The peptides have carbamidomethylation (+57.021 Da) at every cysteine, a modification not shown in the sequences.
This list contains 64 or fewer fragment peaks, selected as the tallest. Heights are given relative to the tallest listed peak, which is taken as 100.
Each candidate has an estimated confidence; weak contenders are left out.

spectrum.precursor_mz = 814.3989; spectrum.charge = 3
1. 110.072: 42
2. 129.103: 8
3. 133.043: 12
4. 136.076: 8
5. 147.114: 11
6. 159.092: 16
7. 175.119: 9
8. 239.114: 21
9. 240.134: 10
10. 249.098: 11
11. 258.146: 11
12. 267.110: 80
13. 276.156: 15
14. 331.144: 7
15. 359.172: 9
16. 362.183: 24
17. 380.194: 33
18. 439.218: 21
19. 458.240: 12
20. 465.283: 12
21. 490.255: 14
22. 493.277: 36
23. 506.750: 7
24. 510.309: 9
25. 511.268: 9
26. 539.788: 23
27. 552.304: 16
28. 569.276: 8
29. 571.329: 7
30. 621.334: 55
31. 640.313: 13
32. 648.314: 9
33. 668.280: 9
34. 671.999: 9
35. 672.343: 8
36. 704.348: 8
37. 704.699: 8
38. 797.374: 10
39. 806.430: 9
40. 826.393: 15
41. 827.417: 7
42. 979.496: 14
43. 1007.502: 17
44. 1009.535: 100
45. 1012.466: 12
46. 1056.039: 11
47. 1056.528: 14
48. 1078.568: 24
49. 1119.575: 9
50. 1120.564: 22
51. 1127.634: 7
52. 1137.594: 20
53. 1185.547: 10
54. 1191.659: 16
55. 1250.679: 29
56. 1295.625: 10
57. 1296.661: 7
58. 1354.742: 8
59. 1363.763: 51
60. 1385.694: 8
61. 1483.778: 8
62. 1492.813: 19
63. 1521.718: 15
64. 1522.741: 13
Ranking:
  VACPPPQGLPEPSVWWEHAGAR: 0.90
Elemental formula: C111H161N31O30S
Theoretical neutral mass: 2440.1746 Da
Matched intensity: 19%
Protein match: Inactive tyrosine-protein kinase 7 (PTK7, A0AAA9SE56)
Measured neutral mass: 2440.175 Da
Stretches of unproven order: V1-C3, P5-L9, P10-E11, P12-V14, H18-A21
Ions assigned: y(1)+ = 175.119; y(5)+ = 511.268; y(6)+ = 640.313; y(7)+ = 826.393; y(8)+ = 1012.466; y(8)++ = 506.750; y(11)+ = 1295.625; y(11)++ = 648.314; y(13)+ = 1521.718; y(18)++ = 1007.502; y(19)++ = 1056.039; y(19)+++ = 704.348; b(3)+ = 331.144; imm H = 110.072; imm C(cam) = 133.043; imm W = 159.092

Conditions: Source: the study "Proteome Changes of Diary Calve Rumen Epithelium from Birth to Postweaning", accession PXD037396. organism=Bos taurus. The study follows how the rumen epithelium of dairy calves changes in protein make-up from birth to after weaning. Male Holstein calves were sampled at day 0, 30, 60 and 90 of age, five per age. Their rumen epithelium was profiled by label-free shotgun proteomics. Protein digestion was performed with trypsin. Which instrument and fragmentation? Q Exactive HF and HCD.